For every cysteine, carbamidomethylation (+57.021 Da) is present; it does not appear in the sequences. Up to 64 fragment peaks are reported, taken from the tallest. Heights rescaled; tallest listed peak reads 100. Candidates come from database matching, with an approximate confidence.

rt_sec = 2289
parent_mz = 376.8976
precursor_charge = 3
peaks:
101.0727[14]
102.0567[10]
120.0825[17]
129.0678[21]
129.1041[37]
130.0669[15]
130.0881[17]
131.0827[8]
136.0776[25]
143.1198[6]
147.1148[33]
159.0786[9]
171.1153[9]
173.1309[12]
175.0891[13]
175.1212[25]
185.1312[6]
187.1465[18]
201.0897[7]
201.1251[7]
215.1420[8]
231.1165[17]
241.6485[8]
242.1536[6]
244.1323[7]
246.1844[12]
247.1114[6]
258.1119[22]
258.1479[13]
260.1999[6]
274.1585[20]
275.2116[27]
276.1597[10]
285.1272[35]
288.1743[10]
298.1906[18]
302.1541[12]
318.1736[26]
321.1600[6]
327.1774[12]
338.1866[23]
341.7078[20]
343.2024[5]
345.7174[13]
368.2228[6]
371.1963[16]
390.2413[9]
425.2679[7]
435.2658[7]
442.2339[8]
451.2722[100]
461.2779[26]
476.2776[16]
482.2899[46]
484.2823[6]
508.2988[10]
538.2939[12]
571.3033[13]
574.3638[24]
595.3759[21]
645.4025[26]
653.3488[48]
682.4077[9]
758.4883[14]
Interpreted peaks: 147.1148 is y(1) +K, 275.2116 is y(2) +K, 390.2413 is y(3) +D, 461.2779 is y(4) +A, 574.3638 is y(5) +L, 645.4025 is y(6) +A, 758.4883 is y(7) +L, 508.2988 is y(10)(2+) +GAE, 171.1153 is b(2) +LG, 242.1536 is b(3) +A, 371.1963 is b(4) +E, 484.2823 is b(5) +L, 129.1041 is y(1)-H2O, 130.0881 is y(1)-NH3, 435.2658 is y(8)-H2O(2+), 143.1198 is a(2), 343.2024 is a(4), 258.1119 is internal GAE, 102.0567 is E immonium
Sequences that fit:
  LGAELALADKK (near certain)
Mods: none | Mass error: +14.1 ppm | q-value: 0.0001 | Protein: UTP--glucose-1-phosphate uridylyltransferase (galU, A0AAW9JYN3) | Taxon: Carnobacterium maltaromaticum | Neutral mass: 1127.671 Da | Order not shown by the fragments: none

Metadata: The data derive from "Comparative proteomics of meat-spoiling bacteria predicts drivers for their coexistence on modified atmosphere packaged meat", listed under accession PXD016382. Sample conditions: material: bacterial cells; medium: meat simulation medium; time: exponential growth phase. The peptides come from proteins digested with trypsin. MS/MS on Q Exactive HF-X, fragmentation by HCD.